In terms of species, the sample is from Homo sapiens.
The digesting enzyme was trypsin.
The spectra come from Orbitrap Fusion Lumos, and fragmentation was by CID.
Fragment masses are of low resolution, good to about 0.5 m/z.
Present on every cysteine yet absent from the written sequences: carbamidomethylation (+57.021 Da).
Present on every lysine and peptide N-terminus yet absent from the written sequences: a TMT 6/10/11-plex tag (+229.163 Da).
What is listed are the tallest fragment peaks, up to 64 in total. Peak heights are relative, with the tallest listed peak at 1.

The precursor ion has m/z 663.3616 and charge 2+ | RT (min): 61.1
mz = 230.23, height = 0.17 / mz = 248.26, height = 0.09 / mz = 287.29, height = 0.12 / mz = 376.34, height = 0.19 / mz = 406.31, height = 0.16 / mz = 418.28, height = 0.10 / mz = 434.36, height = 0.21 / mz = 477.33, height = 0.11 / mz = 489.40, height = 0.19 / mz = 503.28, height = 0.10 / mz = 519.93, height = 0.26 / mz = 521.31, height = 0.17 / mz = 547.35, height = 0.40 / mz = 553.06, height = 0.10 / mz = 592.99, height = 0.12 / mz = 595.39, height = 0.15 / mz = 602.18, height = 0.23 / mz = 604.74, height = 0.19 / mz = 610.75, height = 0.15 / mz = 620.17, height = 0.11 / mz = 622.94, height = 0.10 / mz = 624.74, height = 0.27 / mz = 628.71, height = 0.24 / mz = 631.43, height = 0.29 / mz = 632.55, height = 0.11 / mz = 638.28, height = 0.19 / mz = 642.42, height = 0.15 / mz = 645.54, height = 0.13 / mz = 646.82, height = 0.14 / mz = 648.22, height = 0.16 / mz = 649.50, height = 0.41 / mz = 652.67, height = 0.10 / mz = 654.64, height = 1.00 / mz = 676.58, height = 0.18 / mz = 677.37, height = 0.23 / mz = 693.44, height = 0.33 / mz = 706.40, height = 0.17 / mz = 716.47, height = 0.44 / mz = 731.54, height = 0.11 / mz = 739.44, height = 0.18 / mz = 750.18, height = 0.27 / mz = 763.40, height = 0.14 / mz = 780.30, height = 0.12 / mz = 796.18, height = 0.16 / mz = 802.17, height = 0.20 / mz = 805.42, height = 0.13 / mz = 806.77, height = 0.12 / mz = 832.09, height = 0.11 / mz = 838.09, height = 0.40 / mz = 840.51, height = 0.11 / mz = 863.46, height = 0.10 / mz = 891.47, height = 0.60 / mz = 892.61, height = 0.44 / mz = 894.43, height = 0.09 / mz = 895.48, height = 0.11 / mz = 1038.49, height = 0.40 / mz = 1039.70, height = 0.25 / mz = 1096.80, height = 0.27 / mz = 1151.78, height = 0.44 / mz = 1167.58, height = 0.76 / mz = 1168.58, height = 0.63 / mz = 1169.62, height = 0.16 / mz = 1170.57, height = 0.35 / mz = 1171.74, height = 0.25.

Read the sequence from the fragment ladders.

For precursor m/z 663.3616 and charge 2+: neutral mass 1324.709 Da.

Stepping through the y ions from the C-terminus, beginning from water plus a proton (19.018):
y? 677.37: +658.35 = a gap of unknown composition
y? 805.42: +128.05 = Q
y? 892.61: +87.19 = S
Between the last y ion and the whole peptide (MH+): 433.11 = a gap that may be F + G, or G + M(+15.99), after taking off the terminal +229.16 (this step gives no order)

Reading from the N-terminal end, the b series starts at a proton (1.007):
b1 287.29: +286.28 = G with the terminal +229.16
b2 434.36: +147.07 = F
b3 521.31: +86.95 = S
b4 649.50: +128.19 = Q
b5 706.40: +56.90 = G
b6 763.40: +57.00 = G
b7 891.47: +128.07 = Q
b8 1038.49: +147.02 = F
b9 1151.78: +113.29 = L/I
Interval from the last b ion to the full peptide (MH+ less H2O): 155.93 = R

For the matched peptide, GFSQGGQFLR, the calculated mass is 1324.709 Da. These steps cannot tell L from I.

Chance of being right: 0.99
Fragment assignments: 287.29 (b1); 406.31 (a2); 418.28 (y3-NH3); 434.36 (b2); 503.28 (b3-H2O); 521.31 (b3); 631.43 (b4-H2O); 649.50 (b4); 654.64 (parent-H2O^2+); 677.37 (y6); 706.40 (b5); 763.40 (b6); 805.42 (y7); 891.47 (b7); 892.61 (y8); 1038.49 (b8); 1151.78 (b9)